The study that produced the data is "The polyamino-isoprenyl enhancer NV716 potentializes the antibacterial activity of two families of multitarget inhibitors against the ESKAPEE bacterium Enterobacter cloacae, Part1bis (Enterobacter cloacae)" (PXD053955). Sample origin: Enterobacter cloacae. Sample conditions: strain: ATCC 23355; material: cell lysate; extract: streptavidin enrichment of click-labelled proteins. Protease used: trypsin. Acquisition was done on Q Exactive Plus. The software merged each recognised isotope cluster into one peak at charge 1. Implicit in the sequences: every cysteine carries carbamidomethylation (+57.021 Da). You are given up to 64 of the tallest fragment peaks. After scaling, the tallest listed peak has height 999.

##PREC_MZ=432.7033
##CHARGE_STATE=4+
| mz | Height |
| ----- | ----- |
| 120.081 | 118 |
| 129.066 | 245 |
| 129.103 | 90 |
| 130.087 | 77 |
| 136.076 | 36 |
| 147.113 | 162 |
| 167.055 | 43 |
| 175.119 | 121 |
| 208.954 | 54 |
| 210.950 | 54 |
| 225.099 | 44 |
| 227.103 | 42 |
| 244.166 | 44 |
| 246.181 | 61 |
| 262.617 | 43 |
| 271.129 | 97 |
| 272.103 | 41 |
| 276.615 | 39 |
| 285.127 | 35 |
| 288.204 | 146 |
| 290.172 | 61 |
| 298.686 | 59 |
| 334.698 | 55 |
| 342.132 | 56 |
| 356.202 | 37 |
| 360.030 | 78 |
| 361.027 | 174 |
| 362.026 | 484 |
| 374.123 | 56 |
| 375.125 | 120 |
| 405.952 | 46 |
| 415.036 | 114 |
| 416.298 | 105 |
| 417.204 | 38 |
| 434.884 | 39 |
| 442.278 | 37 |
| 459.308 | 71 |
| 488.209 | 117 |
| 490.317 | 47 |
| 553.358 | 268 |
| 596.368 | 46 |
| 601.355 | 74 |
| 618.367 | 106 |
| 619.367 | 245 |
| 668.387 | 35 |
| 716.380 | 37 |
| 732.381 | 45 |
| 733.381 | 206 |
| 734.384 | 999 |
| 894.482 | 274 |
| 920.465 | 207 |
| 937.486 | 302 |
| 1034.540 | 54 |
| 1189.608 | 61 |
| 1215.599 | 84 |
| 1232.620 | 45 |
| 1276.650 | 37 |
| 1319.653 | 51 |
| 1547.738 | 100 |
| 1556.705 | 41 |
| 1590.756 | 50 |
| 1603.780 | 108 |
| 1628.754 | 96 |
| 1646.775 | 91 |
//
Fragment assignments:
- imm F, 120.08
- y1, 175.12
- y2, 288.20
- y5++, 334.70
- y3, 416.30
- y4, 553.36
- y5, 668.39
- y7, 894.48
- y9-H2O, 1034.54
- y10, 1189.61
- y11, 1276.65
Leading candidate: (+43.01)-M(+15.99)NFSHGTPEDHKLR
ID confidence: 0.45
Not ruled out: M(+15.99)NFSHGTPEDHK(+43.01)LR, probability 0.40; other, probability 0.15
Observed mass: 1726.784 Da